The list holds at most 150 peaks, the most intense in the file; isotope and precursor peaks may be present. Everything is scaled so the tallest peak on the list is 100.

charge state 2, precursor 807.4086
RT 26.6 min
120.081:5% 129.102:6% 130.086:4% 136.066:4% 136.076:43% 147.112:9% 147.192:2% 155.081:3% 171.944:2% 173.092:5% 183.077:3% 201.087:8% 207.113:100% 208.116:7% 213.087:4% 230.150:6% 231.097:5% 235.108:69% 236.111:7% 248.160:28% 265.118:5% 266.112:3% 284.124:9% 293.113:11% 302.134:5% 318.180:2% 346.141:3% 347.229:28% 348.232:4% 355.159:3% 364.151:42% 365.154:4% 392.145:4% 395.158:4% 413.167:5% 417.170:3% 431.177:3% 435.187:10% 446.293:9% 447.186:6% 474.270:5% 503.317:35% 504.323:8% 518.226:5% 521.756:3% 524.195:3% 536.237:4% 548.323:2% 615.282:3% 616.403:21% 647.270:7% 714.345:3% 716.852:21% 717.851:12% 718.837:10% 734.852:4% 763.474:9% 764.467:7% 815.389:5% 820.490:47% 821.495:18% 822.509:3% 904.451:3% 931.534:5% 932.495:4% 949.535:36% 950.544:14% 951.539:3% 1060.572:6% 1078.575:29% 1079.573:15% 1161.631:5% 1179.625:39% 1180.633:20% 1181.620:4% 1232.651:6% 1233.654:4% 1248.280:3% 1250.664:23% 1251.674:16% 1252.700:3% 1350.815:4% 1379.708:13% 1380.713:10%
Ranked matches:
#1 AYEATEEGFLGVVTK, probability 99%
PTMs: none
Theoretical neutral mass: 1612.7985 Da
Explained intensity: 85%
Bonds covered: 13 of 14
Measured neutral mass: 1612.803 Da
Identified fragments: 120.081: imm. F; 129.102: y1-H2O; 130.086: y1-NH3; 136.076: imm. Y; 147.112: y1; 155.081: int. AT-H2O; 173.092: int. AT; 183.077: int. EA-H2O; 201.087: int. EA; 207.113: a2; 208.116: a2 isotope; 213.087: int. TE-H2O; 230.150: y2-H2O; 231.097: int. TE; 235.108: b2; 236.111: b2 isotope; 248.160: y2; 265.118: int. YE-CO; 284.124: int. EAT-H2O; 293.113: int. YE; 302.134: int. EAT; 318.180: int. GFL; 346.141: b3-H2O; 347.229: y3; 348.232: y3 isotope; 364.151: b3; 365.154: b3 isotope; 431.177: int. EATE; 435.187: b4; 446.293: y4; 503.317: y5; 504.323: y5 isotope; 518.226: b5-H2O; 536.237: b5; 616.403: y6; 647.270: b6-H2O; 763.474: y7; 820.490: y8; 821.495: y8 isotope; 931.534: y9-H2O; 949.535: y9; 950.544: y9 isotope; 951.539: y9 2nd isotope; 1060.572: y10-H2O; 1078.575: y10; 1079.573: y10 isotope; 1179.625: y11; 1180.633: y11 isotope; 1232.651: y12-H2O; 1233.654: y12-H2O isotope; 1250.664: y12; 1251.674: y12 isotope; 1379.708: y13; 1380.713: y13 isotope

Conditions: Experimental condition: organism: Arabidopsis thaliana; strain: Columbia; material: native 2D gel piece of submerged culture medium; genotype: wild type; medium: B5 liquid medium with 1% sucrose; extract: in-gel Lys-C/trypsin digest; in-gel activity: negative control spot. Proteolytic enzyme: trypsin. Acquisition: HCD on Q Exactive.